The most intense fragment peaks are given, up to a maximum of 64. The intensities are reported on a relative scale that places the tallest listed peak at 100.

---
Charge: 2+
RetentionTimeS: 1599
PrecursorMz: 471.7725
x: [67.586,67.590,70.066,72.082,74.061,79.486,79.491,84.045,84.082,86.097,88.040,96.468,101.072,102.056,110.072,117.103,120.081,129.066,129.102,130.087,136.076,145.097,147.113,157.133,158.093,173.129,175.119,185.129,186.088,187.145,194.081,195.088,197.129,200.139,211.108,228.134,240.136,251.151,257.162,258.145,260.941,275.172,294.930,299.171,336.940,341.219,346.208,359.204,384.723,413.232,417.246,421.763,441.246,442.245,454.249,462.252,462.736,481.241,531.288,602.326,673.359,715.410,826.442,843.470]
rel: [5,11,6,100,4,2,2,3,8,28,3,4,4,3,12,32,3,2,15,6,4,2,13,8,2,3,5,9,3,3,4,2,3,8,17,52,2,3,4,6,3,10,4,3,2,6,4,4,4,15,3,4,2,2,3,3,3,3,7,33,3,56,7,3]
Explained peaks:
imm(V) 72.082
y7 715.410
b2 228.134
y6 602.326
imm(L/I) 86.097
b2-NH3 211.108
y1-H2O 129.102
y1 147.113
y2 275.172
int LA 185.129
imm(K-NH3) 84.082
int LA-CO 157.133
a2 200.139
y8-NH3 826.442
y5 531.288
y2-NH3 258.145
y1-NH3 130.087
b3 341.219
y3 346.208
imm(Q) 101.072
y2-H2O 257.162
y4 417.246
y8 843.470
imm(Q-NH3) 84.045
int LAN 299.171
int AN 186.088
int AN-CO 158.093
Proposed peptide: VQLANAAQK (high)
Formula: C40H71N13O13
Calculated monoisotopic mass: 941.5294 Da
Matched intensity: 70%
Taxon: Pristionchus pacificus
Precursor neutral mass: 941.530 Da
Order not shown by the fragments: none

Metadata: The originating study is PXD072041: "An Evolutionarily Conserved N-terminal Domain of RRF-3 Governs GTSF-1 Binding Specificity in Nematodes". Species listed for the study: Caenorhabditis briggsae and Pristionchus pacificus. Cleavage enzyme: trypsin. MS2 spectra: HCD, acquired on Q Exactive Plus.